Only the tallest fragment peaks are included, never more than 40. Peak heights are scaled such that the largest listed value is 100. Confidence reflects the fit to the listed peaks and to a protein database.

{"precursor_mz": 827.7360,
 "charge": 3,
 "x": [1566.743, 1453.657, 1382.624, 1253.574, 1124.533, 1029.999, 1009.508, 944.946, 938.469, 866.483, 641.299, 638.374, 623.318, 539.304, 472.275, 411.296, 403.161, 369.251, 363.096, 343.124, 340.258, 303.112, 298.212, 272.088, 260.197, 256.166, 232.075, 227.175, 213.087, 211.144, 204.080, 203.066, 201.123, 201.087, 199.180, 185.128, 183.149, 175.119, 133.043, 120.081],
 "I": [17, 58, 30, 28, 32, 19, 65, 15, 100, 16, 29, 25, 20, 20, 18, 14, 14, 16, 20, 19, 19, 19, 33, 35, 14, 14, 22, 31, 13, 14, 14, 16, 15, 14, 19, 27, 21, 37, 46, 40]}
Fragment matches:
175.119 → y1 +R
641.299 → y5
938.469 → y8 +PTV
1009.508 → y9 +A
1124.533 → y10 +D
1253.574 → y11 +E
1382.624 → y12 +E
1453.657 → y13 +A
1566.743 → y14 +L
203.066 → b2 +SD
363.096 → b3 +C[+57.0215]
185.128 → internal AL
199.180 → internal LL-CO
201.087 → internal AE
201.123 → internal TV
204.080 → internal C[+57.0215]A-CO
227.175 → internal LL
232.075 → internal C[+57.0215]A
256.166 → internal AAL
298.212 → internal ALL
303.112 → internal C[+57.0215]AA
340.258 → internal LLL
369.251 → internal AALL
411.296 → internal ALLL
133.043 → immonium C(cam)
Top hit: SDC[+57.0215]AAALLLLAEEDAPTVHEAER (prob. 99%)
Modifications: carbamidomethylation on C3
Precursor mass error: +0.3 ppm
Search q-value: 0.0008
Observed mass: 2480.186 Da
Order not fixed by the main ion series: S1-D2, A4-L9, P16-V18, H19-E22

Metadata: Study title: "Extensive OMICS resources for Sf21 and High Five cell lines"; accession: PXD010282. Species listed for the study: Spodoptera frugiperda and Trichoplusia ni. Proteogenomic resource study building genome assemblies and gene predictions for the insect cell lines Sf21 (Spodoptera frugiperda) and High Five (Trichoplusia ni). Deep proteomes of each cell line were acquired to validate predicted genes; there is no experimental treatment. Conditions of this sample: strain: Sf21; material: cells; extract: tryptic peptides, high pH reversed-phase prefractionated; method: MaxQuant Andromeda peak list, HCD FTMS. Protein digestion was performed with trypsin. Peaks come from MaxQuant's processed lists, in which most multiply charged fragments are given as 1+.